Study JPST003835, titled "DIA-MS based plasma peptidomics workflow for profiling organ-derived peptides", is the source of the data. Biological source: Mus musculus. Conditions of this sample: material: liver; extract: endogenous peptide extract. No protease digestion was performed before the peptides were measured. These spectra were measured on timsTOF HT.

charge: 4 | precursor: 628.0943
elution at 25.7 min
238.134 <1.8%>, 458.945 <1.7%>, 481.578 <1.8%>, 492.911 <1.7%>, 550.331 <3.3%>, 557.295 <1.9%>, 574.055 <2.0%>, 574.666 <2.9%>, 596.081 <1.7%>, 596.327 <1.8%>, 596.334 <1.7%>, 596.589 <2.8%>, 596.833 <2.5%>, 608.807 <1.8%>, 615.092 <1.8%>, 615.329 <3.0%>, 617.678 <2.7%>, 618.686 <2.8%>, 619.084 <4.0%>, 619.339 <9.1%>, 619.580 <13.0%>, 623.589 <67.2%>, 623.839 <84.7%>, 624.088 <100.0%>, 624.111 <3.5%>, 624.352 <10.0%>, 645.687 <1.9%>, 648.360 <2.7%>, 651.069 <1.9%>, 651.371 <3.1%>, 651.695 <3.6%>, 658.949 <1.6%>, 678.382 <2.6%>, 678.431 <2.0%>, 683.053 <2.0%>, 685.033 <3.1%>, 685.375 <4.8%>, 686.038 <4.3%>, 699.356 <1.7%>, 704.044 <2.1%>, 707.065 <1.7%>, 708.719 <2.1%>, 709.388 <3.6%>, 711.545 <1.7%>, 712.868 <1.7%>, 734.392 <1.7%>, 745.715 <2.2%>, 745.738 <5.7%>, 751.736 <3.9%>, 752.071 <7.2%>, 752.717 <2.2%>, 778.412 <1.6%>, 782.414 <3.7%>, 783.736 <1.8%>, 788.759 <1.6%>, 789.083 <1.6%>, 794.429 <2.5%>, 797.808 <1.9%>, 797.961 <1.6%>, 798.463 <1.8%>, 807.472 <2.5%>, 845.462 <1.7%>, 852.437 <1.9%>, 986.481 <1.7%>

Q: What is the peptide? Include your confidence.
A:
1. QKEATTEQQLRELFEKQKFK 0.99

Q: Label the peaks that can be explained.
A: [(624.088, "parent-NH3++++ 13C"), (623.839, "parent-NH3++++"), (623.589, "parent-H2O++++"), (752.071, "y(18)+++ 13C"), (751.736, "y(18)+++"), (550.331, "y(4)+"), (651.371, "y(15)+++"), (685.033, "y(16)+++"), (574.666, "y(13)+++"), (617.678, "y(14)+++"), (807.472, "y(6)+"), (794.429, "y(19)+++"), (708.719, "y(17)+++"), (678.431, "y(5)+"), (481.578, "b(12)+++"), (712.868, "b(12)-H2O++"), (778.412, "b(13)++")]

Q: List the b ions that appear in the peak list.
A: b12 and b13.

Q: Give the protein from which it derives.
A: Betaine--homocysteine S-methyltransferase 1 (Bhmt, O35490), residues 385 to 404.

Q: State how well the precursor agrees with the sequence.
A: The calculated value is m/z 628.0907, and the resulting error is +5.8 ppm.

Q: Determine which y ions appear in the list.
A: y4, y5, y6, y13, y14, y15, y16, y17, y18 and y19.